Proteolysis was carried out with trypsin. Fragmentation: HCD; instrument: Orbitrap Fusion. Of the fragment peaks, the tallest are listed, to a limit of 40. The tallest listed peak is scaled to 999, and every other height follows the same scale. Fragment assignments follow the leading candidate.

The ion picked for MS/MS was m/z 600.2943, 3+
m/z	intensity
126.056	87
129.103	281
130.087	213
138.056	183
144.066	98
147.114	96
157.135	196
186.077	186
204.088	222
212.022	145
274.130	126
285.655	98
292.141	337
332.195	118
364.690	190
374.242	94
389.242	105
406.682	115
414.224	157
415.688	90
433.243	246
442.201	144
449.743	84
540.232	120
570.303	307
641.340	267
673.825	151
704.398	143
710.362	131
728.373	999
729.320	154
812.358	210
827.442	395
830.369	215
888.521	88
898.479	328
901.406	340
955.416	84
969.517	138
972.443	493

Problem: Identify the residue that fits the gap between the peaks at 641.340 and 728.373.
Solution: The gap amounts to 87.033; the matching residue is serine (S) at residue mass 87.032.

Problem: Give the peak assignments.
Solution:
147.114  y1
332.195  y4
433.243  y5
570.303  y6
285.655  y6^2
641.340  y7
728.373  y8
364.690  y8^2
827.442  y9
414.224  y9^2
898.479  y10
449.743  y10^2
969.517  y11
729.320  b6
830.369  b7
415.688  b7^2
901.406  b8
972.443  b9
129.103  y1-H2O
130.087  y1-NH3
710.362  y8-H2O
812.358  b7-H2O
406.682  b7-H2O^2
442.201  b8-H2O^2
955.416  b9-NH3

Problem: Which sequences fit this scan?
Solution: KNNQDETAAVSAHTGAGK
Confidence: 0.99

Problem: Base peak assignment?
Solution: The m/z 728.373 peak is y8, meaning the last 8 residues (SAHTGAGK), charge 1+.

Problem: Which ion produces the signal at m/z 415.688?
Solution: m/z 415.688: b7^2, the first 7 residues (KNNQDET), charge 2+.

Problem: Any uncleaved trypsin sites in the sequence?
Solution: Yes: after K1 (1 in all).